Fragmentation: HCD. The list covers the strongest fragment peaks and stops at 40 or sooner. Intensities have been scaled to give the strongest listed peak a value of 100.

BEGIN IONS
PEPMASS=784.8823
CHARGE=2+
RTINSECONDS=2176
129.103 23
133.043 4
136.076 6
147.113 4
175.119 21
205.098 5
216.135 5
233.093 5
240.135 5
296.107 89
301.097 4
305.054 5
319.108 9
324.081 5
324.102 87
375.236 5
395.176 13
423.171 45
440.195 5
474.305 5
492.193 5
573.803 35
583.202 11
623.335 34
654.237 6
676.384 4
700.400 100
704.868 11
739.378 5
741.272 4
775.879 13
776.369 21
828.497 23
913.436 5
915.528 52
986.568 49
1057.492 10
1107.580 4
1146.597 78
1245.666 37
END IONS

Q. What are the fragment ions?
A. y1 +R (175.119); y3 +TV (375.236); y4 +V (474.305); y6 +PE (700.400); y7 +K (828.497); y8 +S (915.528); y9 +A (986.568); y10 +C[+57.0215] (1146.597); y10++ (573.803); y11 +V (1245.666); y11++ (623.335); y12++ +Y (704.868); b2 +C[+57.0215]Y (324.102); b3 +V (423.171); b4 +C[+57.0215] (583.202); b5 +A (654.237); b6 +S (741.272); a1 (133.043); a2 (296.107); a3 (395.176); prec-H2O++ (775.879); prec-NH3++ (776.369); int. SK (216.135); int. C[+57.0215]AS-H2O (301.097); int. C[+57.0215]AS (319.108); imm. Y (136.076)

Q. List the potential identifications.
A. C[+57.0215]YVC[+57.0215]ASKPEVTVR [secure, 99%]

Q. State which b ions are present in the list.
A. b2, b3, b4, b5 and b6.

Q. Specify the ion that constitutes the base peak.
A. The signal at m/z 700.400 is annotated y6: the last 6 residues (PEVTVR), charge 1+.